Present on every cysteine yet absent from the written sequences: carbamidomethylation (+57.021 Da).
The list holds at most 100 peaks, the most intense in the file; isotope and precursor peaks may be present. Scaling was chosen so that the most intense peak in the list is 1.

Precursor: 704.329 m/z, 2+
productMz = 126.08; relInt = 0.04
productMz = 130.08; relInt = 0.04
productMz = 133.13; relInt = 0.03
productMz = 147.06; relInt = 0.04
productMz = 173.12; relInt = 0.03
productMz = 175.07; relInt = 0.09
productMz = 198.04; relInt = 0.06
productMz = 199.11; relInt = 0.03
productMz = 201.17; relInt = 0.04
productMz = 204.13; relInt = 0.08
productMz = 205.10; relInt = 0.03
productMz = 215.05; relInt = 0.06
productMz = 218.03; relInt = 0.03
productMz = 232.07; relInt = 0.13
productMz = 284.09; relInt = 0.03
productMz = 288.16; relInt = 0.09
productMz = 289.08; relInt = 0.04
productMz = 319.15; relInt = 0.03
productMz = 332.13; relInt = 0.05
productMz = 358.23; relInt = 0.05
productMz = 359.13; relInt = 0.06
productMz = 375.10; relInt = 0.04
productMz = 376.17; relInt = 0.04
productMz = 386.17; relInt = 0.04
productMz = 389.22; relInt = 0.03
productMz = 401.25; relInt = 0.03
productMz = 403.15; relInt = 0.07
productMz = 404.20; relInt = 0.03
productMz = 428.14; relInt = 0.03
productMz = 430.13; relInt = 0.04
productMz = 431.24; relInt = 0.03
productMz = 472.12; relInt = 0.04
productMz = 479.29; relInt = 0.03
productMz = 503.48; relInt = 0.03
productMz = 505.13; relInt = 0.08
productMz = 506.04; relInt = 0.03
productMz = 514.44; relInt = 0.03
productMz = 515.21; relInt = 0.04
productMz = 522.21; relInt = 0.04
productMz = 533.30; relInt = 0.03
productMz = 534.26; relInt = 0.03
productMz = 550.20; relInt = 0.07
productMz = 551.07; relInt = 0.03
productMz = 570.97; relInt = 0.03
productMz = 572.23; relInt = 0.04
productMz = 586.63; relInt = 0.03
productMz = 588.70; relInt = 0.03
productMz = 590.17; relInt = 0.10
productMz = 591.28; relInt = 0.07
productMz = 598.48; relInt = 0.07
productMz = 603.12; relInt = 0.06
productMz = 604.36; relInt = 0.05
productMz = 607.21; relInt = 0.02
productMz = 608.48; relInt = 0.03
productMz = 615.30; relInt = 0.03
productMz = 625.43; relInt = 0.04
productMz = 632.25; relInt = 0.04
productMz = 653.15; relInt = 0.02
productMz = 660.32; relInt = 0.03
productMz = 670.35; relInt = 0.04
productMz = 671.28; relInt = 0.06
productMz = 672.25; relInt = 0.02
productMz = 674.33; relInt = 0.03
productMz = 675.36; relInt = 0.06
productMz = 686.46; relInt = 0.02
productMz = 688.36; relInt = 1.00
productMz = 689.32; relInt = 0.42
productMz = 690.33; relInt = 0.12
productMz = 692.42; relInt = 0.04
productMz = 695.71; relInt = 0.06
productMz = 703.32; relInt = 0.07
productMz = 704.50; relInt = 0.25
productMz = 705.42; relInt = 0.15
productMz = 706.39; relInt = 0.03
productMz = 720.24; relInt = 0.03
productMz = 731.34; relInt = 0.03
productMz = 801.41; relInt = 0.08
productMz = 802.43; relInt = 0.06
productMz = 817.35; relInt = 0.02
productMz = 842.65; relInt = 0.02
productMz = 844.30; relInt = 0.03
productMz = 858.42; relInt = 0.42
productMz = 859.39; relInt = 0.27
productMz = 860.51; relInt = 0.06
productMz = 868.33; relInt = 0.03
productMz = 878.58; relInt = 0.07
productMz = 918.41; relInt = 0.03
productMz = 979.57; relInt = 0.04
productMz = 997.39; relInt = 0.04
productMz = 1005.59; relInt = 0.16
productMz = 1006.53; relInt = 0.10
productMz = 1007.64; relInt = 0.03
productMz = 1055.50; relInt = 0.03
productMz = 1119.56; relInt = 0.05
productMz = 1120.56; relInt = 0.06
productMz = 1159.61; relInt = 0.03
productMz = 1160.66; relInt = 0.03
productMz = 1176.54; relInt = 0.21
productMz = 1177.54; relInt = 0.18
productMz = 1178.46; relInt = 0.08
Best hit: ACGNFGIPCE(+14.02)LR
Assignment confidence: 90%
Formula: C59H94N18O18S2
Intensity explained: 56%
Bonds covered: 10 of 11
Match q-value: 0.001
Protein: Bifunctional phosphoribosylaminoimidazole carboxylase/phosphoribosylaminoimidazole succinocarboxamide synthetase (PAICS, P22234)
Location: 287-298
Neutral mass: 1406.643 Da
What each peak is: y5 (688.36) | y7 (858.42) | y5 M+1 (689.32) | y7 M+1 (859.39) | y10 (1176.54) | y10 M+1 (1177.54) | y8 (1005.59) | b2 (232.07) | b6-NH3 (590.17) | y8 M+1 (1006.53) | y1 (175.07) | y2 (288.16) | a2 (204.13) | y6 (801.41) | b5 (550.20) | b4 (403.15) | y4 (591.28) | y5-NH3 (671.28) | b10 (1120.56) | y9 (1119.56) | b4-NH3 (386.17) | a4 (375.10) | y5-H2O (670.35) | a5 (522.21) | b5 M+1 (551.07) | y3 (431.24) | b7 (720.24) | y5-NH3 M+1 (672.25) | b8 (817.35) | b6 (607.21)

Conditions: Species of origin: Homo sapiens. The sample: strain: HEK293T; material: cells; treatment: biotin; extract: streptavidin pull-down of biotinylated proteins. The digesting enzyme was trypsin. Mass spectrometer Orbitrap Fusion, fragmentation HCD. MS2 resolution: low (0.5 m/z tolerance).